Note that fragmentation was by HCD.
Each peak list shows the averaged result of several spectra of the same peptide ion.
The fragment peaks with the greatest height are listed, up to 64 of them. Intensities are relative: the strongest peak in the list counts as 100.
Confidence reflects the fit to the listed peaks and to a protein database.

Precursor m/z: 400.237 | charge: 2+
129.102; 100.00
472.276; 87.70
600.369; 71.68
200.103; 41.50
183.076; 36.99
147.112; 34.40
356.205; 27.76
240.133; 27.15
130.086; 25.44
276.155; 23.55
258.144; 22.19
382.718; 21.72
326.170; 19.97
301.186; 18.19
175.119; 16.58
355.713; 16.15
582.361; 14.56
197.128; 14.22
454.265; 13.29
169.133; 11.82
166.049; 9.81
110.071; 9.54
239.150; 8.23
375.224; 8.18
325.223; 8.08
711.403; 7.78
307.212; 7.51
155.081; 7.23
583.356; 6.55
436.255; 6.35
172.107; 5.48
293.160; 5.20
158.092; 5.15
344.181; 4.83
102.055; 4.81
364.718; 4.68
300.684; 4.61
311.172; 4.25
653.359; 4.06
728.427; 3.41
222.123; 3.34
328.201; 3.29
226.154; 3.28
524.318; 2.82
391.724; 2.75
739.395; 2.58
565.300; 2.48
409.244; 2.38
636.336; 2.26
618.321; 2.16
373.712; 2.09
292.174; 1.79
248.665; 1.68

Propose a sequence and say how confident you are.
AQKPVEK
Estimated confidence: very strong

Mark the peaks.
  129.10 y1-H2O
  472.28 y4
  600.37 y5
  200.10 b2
  183.08 b2-NH3
  147.11 y1
  356.21 y6-NH3^2
  130.09 y1-NH3
  276.16 y2
  258.14 y2-H2O
  326.17 internal PVE
  355.71 y6-H2O^2
  582.36 y5-H2O
  197.13 internal PV
  454.27 y4-H2O
  169.13 internal PV-CO
  375.22 y3
  325.22 internal KPV
  711.40 y6-NH3
  583.36 y5-H2O iso1
  172.11 a2
  102.06 immonium E
  364.72 y6^2
  311.17 b3-NH3
  653.36 b6
  728.43 y6
  328.20 b3
  226.15 internal KP
  524.32 b5
  391.72 prec-NH3^2
  636.34 b6-NH3
  292.17 y5-NH3^2

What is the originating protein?
RNA chaperone ProQ (proQ, P45577), residues 158 to 164.